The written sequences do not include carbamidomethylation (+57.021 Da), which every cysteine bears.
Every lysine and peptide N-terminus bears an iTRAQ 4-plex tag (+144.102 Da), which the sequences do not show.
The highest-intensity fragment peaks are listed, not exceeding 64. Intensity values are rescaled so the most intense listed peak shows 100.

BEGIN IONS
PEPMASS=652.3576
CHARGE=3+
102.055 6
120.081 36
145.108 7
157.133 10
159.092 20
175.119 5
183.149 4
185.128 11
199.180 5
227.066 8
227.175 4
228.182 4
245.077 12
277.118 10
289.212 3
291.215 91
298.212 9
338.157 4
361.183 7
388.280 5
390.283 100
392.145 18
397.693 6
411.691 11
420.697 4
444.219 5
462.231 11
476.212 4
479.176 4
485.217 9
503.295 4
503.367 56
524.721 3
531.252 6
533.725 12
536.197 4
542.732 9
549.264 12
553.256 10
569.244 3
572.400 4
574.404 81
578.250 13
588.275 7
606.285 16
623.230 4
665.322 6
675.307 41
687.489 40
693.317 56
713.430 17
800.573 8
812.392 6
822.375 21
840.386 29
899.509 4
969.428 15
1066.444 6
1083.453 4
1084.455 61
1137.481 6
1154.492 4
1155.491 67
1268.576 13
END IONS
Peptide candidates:
1. SETSGSFEDALLAIVK (0.99)
Modifications: only the fixed ones | Calculated monoisotopic mass: 1954.0503 Da | Explained intensity: 84% | Backbone bonds with an ion: 14 of 15 | Source protein: Annexin A4 (Anxa4, P97429) | Residues: 226-241 | Order not fixed by the main ion series: S1-E2
What each peak is: y2 = 390.283 | y1 = 291.215 | y4 = 574.404 | b10 = 1155.491 | b9 = 1084.455 | y3 = 503.367 | b6 = 693.317 | b6-H2O = 675.307 | y5 = 687.489 | imm(F) = 120.081 | b7 = 840.386 | b7-H2O = 822.375 | int FED = 392.145 | b5 = 606.285 | b8 = 969.428 | b11 = 1268.576 | int ED = 245.077 | b4 = 549.264 | b3 = 462.231 | int AL = 185.128 | int FE = 277.118 | int AL-CO = 157.133 | int ALL = 298.212 | y6 = 800.573 | int ED-H2O = 227.066 | whole tag = 145.108 | b2 = 361.183 | b5-H2O = 588.275 | b4-H2O = 531.252 | a6 = 665.322 | b9-H2O = 1066.444 | a7 = 812.392 | imm(E) = 102.055 | b10-H2O = 1137.481 | int LL-CO = 199.180 | b3-H2O = 444.219 | int LL = 227.175 | int SFED = 479.176

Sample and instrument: Organism(s): Mus musculus. The sample: material: sperm; itraq mix: Cmtm4 knockout and wild type. The protease here was trypsin. Data were collected on Q Exactive.